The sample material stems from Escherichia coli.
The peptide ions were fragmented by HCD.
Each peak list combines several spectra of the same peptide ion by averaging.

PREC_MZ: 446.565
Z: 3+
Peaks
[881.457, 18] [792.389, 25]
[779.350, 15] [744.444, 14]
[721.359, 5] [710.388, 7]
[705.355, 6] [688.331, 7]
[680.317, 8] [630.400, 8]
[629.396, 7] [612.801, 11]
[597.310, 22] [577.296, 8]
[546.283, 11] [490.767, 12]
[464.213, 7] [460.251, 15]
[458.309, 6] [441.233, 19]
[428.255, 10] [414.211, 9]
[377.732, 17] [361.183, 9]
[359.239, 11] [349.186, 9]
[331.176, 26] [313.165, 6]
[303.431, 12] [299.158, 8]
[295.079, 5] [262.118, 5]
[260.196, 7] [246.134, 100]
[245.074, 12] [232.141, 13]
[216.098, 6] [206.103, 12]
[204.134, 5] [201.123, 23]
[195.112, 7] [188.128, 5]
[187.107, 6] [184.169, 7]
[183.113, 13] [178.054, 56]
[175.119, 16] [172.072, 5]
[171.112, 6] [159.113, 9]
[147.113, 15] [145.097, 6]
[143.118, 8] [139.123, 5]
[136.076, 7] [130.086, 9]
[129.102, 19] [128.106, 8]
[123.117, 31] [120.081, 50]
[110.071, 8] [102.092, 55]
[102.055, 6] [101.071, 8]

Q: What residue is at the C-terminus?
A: That is arginine (R).

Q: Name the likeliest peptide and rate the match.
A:
1. LDEVGNLHVEGR	99%

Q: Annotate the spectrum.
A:
  175.119 y1
  232.141 y2
  361.183 y3
  460.251 y4
  597.310 y5
  299.158 y5^2
  710.388 y6
  881.457 y8
  441.233 y8^2
  490.767 y9^2
  612.801 y11^2
  546.283 y10-18^2
  201.123 a2
  102.055 E immonium
  110.071 H immonium